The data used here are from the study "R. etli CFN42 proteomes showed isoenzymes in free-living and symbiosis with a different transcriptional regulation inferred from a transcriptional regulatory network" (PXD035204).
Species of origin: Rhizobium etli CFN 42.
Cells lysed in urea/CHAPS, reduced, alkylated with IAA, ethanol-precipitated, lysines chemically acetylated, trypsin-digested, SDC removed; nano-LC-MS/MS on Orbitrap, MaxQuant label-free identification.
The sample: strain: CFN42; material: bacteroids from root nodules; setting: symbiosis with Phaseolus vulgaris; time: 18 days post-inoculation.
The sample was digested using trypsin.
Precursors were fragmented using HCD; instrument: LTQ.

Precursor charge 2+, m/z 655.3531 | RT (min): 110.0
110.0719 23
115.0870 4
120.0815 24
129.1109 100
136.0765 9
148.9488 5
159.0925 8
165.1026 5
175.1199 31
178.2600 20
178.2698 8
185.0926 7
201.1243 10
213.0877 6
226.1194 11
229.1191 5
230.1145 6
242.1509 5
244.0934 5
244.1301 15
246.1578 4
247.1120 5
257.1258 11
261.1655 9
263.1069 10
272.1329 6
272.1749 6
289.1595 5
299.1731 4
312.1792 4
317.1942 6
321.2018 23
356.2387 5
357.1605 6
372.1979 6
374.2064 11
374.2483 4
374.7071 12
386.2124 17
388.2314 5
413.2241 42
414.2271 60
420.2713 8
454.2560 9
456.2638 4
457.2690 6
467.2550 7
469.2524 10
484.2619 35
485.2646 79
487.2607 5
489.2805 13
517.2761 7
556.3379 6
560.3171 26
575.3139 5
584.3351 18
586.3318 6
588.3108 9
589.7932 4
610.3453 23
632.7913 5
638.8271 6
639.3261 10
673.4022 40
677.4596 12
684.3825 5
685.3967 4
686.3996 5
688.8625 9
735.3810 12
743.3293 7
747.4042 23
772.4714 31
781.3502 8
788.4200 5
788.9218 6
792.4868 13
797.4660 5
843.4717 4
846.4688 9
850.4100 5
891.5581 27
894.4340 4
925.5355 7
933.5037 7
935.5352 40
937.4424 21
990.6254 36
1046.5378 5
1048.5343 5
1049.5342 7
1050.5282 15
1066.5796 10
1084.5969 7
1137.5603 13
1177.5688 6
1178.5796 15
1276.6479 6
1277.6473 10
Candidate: AATMYVLATAAAR - confident
Formula: C57H96N16O17S; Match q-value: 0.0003; Source protein: exopolyphosphatase (ppx2, Q2KA41); Protein's organism: Rhizobium etli; Neutral mass: 1308.692 Da
Peak assignments:
ion	m/z
y1	175.12
y2	246.16
y3	317.19
y4	388.23
y5	489.28
y6	560.32
y7	673.40
y8	772.47
y9	935.54
y10	1066.58
b3	244.13
y11-H2O^2	575.31
b3-H2O	226.12
b4-H2O	357.16
b11-H2O	1046.54
a2	115.09
imm(Y)	136.08